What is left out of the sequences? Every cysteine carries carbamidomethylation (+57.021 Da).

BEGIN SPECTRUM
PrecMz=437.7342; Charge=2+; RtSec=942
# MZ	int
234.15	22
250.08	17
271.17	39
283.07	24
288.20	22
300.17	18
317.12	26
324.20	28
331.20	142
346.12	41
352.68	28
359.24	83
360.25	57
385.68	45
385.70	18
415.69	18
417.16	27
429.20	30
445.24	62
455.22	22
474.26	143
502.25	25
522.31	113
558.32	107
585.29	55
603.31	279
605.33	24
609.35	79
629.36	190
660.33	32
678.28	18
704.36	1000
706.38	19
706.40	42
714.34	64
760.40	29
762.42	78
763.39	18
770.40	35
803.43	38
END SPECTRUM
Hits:
- AVTEDAIR - near certain
Theoretical neutral mass: 873.4556 Da; Mass error: -2.0 ppm; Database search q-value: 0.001; Protein match: Parvulin-like PPIase (CCNA_03163, A0A0H3CAX1)
Matched peaks: 288.20 (y2), 359.24 (y3), 474.26 (y4), 603.31 (y5), 704.36 (y6), 352.68 (y6(2+)), 803.43 (y7), 271.17 (y2-NH3), 585.29 (y5-H2O), 346.12 (int. TED), 417.16 (int. TEDA)

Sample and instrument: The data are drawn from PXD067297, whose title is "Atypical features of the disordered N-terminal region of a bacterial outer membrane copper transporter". Sample source (organism): Caulobacter vibrioides NA1000. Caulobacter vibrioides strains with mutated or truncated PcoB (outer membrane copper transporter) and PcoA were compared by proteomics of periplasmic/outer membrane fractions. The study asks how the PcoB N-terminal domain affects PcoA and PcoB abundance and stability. Sample conditions: strain: NA1000; medium: PYE. Proteins were proteolysed with trypsin. MS instrument: timsTOF Pro.